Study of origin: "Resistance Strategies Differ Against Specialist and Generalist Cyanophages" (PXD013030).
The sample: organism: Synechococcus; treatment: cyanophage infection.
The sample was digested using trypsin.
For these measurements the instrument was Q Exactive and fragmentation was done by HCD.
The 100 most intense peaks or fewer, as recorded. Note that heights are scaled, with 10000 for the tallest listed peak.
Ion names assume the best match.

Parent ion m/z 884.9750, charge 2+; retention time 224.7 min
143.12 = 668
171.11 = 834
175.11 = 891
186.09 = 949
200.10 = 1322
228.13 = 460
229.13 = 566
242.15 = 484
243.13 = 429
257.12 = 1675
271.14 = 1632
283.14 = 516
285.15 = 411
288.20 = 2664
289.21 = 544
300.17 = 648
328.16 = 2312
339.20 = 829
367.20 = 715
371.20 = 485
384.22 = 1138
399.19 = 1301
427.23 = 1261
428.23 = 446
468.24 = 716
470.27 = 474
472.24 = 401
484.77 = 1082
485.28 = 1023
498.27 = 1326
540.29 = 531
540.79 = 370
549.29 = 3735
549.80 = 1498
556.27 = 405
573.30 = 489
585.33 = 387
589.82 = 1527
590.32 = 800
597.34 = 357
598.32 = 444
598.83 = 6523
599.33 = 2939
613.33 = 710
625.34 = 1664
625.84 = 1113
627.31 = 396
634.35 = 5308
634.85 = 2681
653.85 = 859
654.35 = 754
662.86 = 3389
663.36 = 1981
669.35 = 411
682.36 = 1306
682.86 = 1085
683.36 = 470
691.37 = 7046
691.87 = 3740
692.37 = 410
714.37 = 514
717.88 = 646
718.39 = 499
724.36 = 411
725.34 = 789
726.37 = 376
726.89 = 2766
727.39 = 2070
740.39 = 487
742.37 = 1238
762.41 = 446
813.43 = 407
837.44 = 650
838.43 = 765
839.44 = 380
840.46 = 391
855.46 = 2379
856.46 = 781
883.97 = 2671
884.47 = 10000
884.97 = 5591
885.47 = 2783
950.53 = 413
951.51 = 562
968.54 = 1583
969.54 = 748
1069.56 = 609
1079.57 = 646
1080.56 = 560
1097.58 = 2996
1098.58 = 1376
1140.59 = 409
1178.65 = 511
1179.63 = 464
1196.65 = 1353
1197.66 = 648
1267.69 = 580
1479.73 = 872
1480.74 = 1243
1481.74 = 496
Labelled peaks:
175.11  y2
186.09  internal-AGG
200.10  b2
228.13  y3-H2O
242.15  internal-AAV
257.12  internal-AGGA
271.14  b3
285.15  internal-VAGG
367.20  b4-NH3
384.22  b4
468.24  b5-NH3
472.24  internal-ITQE
573.30  y8
585.33  a6
613.33  b6
714.37  a7
724.36  b7-H2O
725.34  b7-NH3
742.37  b7
837.44  b8-H2O
838.43  b8-NH3
855.46  b8
856.46  b8 13C
884.97  parent²⁺
885.47  parent²⁺ 13C
950.53  b9-H2O
951.51  b9-NH3
968.54  b9
969.54  b9 13C
1079.57  b10-H2O
1097.58  b10
1098.58  b10 13C
1178.65  b11-H2O
1179.63  b11-NH3
1196.65  b11
1197.66  b11 13C
1267.69  b12
Sequence: QAAITQEILEVAGGAAAVG (99%)
Modified residues: none
Theoretical neutral mass: 1767.9367 Da
Mass error: -0.7 ppm
Share of listed intensity explained: 30%
Bond coverage: 11 of 18
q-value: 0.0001
Residues whose order the peaks leave open: Q1-A2, T5-Q6, G13-A17, V18-G19